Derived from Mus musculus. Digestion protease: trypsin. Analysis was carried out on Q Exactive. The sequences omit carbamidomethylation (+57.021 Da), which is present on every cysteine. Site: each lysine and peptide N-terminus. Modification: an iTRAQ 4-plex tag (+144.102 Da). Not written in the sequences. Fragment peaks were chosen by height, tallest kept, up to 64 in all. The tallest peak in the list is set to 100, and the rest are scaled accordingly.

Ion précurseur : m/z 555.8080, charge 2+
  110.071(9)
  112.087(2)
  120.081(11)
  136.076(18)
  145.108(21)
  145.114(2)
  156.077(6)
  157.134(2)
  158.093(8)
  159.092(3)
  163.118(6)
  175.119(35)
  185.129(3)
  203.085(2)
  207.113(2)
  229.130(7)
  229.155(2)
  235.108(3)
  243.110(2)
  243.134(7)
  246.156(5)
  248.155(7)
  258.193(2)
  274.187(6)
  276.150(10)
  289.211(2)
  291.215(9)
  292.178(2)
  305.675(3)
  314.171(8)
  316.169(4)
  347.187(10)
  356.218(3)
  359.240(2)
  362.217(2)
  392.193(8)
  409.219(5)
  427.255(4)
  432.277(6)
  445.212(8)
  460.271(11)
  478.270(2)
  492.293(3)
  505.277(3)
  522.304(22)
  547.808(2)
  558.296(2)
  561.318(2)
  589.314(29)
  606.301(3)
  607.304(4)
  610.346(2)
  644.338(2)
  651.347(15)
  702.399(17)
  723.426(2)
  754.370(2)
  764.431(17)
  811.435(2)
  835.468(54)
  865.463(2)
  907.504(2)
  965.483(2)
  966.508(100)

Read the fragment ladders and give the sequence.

The precursor m/z of 555.8080 at charge 2+ translates to a neutral mass of 1109.601 Da.

y series from the C-terminal end, starting value H2O + H+ (19.018):
y1 175.119: +156.101 = R
y2 246.156: +71.037 = A
y3 409.219: +163.063 = Y
y4 522.304: +113.085 = L/I
y5 651.347: +129.043 = E
y6 764.431: +113.084 = L/I
y7 835.468: +71.037 = A
MH+ exceeds the last y ion by 275.14, corresponding to M with the terminal +144.10

b ladder as read from the N-terminus, with a proton (1.007) as the base:
b1 276.150: +275.143 = M with the terminal +144.10
b2 347.187: +71.037 = A
b3 460.271: +113.084 = L/I
b4 589.314: +129.043 = E
b5 702.399: +113.085 = L/I
b6 865.463: +163.064 = Y
Step from the last b ion to MH+ less water: 227.14 = a gap consistent with A + R, or L/I + N, or Q + V

Result: MALELYAR, 1109.603 Da (calculated). The mass differences alone cannot distinguish L from I.

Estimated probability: 0.99
Fragment ions:
* 175.119 = y1
* 246.156 = y2
* 409.219 = y3
* 522.304 = y4
* 651.347 = y5
* 764.431 = y6
* 835.468 = y7
* 276.150 = b1
* 347.187 = b2
* 460.271 = b3
* 589.314 = b4
* 702.399 = b5
* 865.463 = b6
* 158.093 = y1-NH3
* 229.130 = y2-NH3
* 392.193 = y3-NH3
* 505.277 = y4-NH3
* 248.155 = a1
* 432.277 = a3
* 561.318 = a4
* 157.134 = int. AL-CO
* 185.129 = int. AL
* 207.113 = int. YA-CO
* 235.108 = int. YA
* 243.134 = int. LE
* 314.171 = int. ALE
* 356.218 = int. LEL
* 427.255 = int. ALEL
* 112.087 = imm R-NH3
* 136.076 = imm Y
* 145.108 = whole tag